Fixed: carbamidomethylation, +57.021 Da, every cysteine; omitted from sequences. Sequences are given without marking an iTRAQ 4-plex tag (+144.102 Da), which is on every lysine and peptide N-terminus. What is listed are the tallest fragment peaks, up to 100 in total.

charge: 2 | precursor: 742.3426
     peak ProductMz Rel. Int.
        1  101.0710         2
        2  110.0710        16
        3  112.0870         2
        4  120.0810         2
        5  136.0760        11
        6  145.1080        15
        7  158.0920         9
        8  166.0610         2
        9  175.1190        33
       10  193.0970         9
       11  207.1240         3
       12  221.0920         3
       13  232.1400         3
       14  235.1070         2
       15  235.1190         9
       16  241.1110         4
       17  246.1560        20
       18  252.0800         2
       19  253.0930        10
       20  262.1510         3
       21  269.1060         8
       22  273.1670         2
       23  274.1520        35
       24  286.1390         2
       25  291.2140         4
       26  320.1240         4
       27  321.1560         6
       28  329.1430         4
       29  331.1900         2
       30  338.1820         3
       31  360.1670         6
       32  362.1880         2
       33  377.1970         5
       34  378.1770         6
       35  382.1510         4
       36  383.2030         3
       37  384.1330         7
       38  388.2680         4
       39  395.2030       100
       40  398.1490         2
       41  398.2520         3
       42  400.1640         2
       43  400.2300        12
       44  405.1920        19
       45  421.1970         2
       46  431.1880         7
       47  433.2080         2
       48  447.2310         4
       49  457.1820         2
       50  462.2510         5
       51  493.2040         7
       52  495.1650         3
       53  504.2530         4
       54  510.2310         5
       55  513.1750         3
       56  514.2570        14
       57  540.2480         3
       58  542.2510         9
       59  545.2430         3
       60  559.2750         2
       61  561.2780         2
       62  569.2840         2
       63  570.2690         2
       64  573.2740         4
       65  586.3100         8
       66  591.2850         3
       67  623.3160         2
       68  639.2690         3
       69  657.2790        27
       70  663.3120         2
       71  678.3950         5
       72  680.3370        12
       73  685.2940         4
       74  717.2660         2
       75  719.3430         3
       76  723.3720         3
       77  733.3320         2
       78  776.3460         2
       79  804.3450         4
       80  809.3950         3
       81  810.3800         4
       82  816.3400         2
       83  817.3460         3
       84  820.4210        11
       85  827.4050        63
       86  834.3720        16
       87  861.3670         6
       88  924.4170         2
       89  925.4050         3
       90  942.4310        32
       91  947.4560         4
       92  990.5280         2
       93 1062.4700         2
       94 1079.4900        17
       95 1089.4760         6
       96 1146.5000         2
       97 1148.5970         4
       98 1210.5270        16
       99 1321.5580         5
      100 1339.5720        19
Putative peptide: EMHDFGLDGYR (confidence 99%)
PTMs: only the fixed ones | Formula: C62[13C]3H94N17[15N]O20S | Calculated mass: 1482.6683 Da | Precursor mass error: +1.5 ppm | Share of listed intensity explained: 74% | From protein: Sperm acrosome membrane-associated protein 3 (Spaca3, Q9D9X8) | Precursor neutral mass: 1482.671 Da | Residues whose order the peaks leave open: none
Assigned peaks:
- 110.07: imm. H
- 112.09: imm. R-NH3
- 120.08: imm. F
- 136.08: imm. Y
- 145.11: cleaved tag
- 158.09: y1-NH3
- 175.12: y1
- 193.10: GY-CO internal
- 221.09: GY internal
- 241.11: MH-CO internal
- 246.16: a1
- 253.09: HD internal
- 269.11: MH internal
- 274.15: b1
- 286.14: GLD internal
- 320.12: DFG internal
- 321.16: y2-NH3
- 338.18: y2
- 377.20: a2
- 378.18: y3-NH3
- 384.13: MHD internal
- 395.20: y3
- 400.16: HDF internal
- 405.19: b2
- 431.19: b6²⁺
- 433.21: DFGL internal
- 457.18: HDFG internal
- 493.20: y4-NH3
- 510.23: y4
- 514.26: a3
- 540.25: y9²⁺
- 542.25: b3
- 545.24: b8²⁺
- 623.32: y5
- 639.27: b4-H2O
- 657.28: b4
- 663.31: y6-NH3
- 680.34: y6
- 733.33: prec-H2O²⁺
- 776.35: a5
- 804.35: b5
- 809.40: y7-H2O
- 810.38: y7-NH3
- 827.41: y7
- 861.37: b6
- 924.42: y8-H2O
- 925.41: y8-NH3
- 942.43: y8
- 1062.47: y9-NH3
- 1079.49: y9
- 1089.48: b8
- 1146.50: b9
- 1210.53: y10

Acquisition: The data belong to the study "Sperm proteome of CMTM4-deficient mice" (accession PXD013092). Species of origin: Mus musculus. Recorded for this sample: material: sperm; itraq mix: Cmtm4 knockout and wild type. Enzymatic digestion was performed using trypsin. Spectra were acquired on Q Exactive.